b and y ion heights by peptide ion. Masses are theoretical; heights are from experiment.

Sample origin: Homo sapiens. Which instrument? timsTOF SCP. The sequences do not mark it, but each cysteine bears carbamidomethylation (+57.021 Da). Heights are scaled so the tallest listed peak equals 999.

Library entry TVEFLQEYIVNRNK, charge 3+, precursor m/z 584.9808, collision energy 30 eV
330.166 471 b(3)
477.234 396 b(4)
518.283 999 y(8)++
531.300 490 y(4)
582.312 490 y(9)++
630.368 514 y(5)
638.854 311 y(10)++
712.388 429 y(11)++
743.452 377 y(6)
776.910 434 y(12)++
826.444 405 y(13)++
906.516 221 y(7)
1035.558 217 y(8)
1163.617 335 y(9)

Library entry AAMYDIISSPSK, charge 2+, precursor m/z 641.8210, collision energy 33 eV
331.198 566 y(3)
418.230 527 y(4)
505.262 999 y(5)
552.212 268 b(5)
618.346 708 y(6)
665.296 511 b(6)
731.430 409 y(7)
846.457 621 y(8)
1009.520 779 y(9)
1136.529 315 b(11)
1140.561 433 y(10)

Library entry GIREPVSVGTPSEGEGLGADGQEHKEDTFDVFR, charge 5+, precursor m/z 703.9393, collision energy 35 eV
277.158 599 b(5)++
326.692 461 b(6)++
370.208 615 b(7)++
421.256 430 y(3)
448.253 999 b(9)++
456.257 599 b(4)
536.283 241 y(4)
553.309 440 b(5)
590.820 528 b(12)++
647.315 635 y(10)++
652.378 507 b(6)
683.351 343 y(5)
739.410 394 b(7)
775.865 604 y(12)++
784.399 282 y(6)
804.376 113 y(13)++
838.478 292 b(8)
861.890 779 y(14)++
895.500 287 b(9)
897.408 645 y(15)++
899.426 733 y(7)
925.919 630 y(16)++
996.547 446 b(10)
1010.972 594 y(18)++
1028.468 292 y(8)
1075.493 102 y(19)++
1093.600 138 b(11)
1104.004 722 y(20)++
1212.041 282 y(22)++
1260.567 502 y(23)++
1673.285 46 y(31)++

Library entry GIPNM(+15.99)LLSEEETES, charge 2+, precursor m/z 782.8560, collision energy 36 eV
336.140 999 y(3)
529.244 415 b(5)
594.225 449 y(5)
642.328 762 b(6)
755.412 931 b(7)
810.300 643 y(7)
923.384 466 y(8)
1100.529 821 b(10)
1330.620 186 b(12)

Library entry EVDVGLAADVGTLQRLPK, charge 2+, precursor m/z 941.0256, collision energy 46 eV
244.166 379 y(2)
344.145 210 b(3)
443.214 290 b(4)
500.235 653 b(5)
513.351 459 y(4)
613.319 749 b(6)
641.409 999 y(5)
684.356 685 b(7)
754.493 685 y(6)
870.420 370 b(9)
912.562 741 y(8)
969.489 459 b(10)
1011.631 951 y(9)